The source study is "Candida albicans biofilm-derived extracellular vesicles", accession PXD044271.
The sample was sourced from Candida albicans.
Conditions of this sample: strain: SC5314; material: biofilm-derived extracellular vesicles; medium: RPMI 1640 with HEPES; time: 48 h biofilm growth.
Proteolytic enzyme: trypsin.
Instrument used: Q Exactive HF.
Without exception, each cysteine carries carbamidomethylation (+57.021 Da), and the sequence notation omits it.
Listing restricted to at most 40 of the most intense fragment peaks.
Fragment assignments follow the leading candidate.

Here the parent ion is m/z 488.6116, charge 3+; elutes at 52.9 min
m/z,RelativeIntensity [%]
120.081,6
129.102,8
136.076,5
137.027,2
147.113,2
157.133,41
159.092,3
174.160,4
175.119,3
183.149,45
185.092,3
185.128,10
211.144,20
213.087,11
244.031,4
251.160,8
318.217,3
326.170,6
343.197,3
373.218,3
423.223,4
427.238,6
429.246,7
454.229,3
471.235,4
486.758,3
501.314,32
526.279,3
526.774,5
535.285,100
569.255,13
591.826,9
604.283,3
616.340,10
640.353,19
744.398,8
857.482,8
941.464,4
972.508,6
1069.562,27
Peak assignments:
147.113 → y1
501.314 → y4
251.160 → y4^2
616.340 → y5
744.398 → y6
857.482 → y7
429.246 → y7^2
972.508 → y8
486.758 → y8^2
1069.562 → y9
535.285 → y9^2
591.826 → y10^2
640.353 → y11^2
427.238 → y11^3
185.128 → b2
129.102 → y1-18
526.279 → y9-18^2
526.774 → y9-17^2
157.133 → a2
183.149 → internal-IP-28
185.092 → internal-PD-28
211.144 → internal-IP
213.087 → internal-PD
326.170 → internal-LPD
423.223 → internal-PLPD
454.229 → internal-PDLQ
569.255 → internal-PDLQD
Putative peptide: AIPLPDLQDPTRK
How sure: 0.99
Other contenders: nothing close
Elemental formula: C65H110N18O20 | Bond coverage: 9 of 12 | From protein: Ammonium permease (FRP3, A0A1D8PHP8) | Location: 271-283 | Taxon: Candida albicans | Observed mass: 1462.813 Da | Residues the ladder does not order: A1-I2, P10-R12